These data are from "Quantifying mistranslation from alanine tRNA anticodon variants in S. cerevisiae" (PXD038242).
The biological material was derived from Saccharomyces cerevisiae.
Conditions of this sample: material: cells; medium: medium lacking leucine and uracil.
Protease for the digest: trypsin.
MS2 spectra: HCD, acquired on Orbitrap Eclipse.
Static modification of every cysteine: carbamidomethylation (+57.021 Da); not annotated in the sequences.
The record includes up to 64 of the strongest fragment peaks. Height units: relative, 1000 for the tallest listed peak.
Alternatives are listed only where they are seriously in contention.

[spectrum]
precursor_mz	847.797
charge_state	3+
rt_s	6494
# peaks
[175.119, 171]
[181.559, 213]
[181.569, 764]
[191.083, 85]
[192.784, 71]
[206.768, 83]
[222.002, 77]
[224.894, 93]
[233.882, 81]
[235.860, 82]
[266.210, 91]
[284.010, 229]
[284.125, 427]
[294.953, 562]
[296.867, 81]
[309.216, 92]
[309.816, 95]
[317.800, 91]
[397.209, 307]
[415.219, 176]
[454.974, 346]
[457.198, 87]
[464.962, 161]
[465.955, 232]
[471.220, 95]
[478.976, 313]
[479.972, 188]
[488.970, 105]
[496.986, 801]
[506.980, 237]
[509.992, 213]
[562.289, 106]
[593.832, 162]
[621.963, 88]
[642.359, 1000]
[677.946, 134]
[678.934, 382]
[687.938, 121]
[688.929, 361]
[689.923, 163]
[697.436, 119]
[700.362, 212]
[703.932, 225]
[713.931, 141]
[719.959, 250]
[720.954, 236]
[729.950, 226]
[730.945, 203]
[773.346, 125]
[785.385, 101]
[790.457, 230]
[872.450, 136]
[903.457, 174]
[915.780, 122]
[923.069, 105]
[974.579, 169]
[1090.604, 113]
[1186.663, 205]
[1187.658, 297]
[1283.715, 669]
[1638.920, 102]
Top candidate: [Acetyl]-SATLFNNIELLPPDALFGIK[Acetyl]QR - high
Chemical formula: C117H185N29O34
Explained intensity: 33%
Backbone bonds with an ion: 8 of 21
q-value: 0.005
Taxon: Saccharomyces cerevisiae
Labelled peaks:
ion	m/z
y11^2	642.359
y11	1283.715
b3-18	284.125
b4-18	397.209
y10 isotope	1187.658
y6	790.457
y10	1186.663
b4	415.219
b8	903.457
y1	175.119
y8	974.579
y10^2	593.832
b7-17	773.346
b5	562.289
y14	1638.920
int(NNIE)	471.220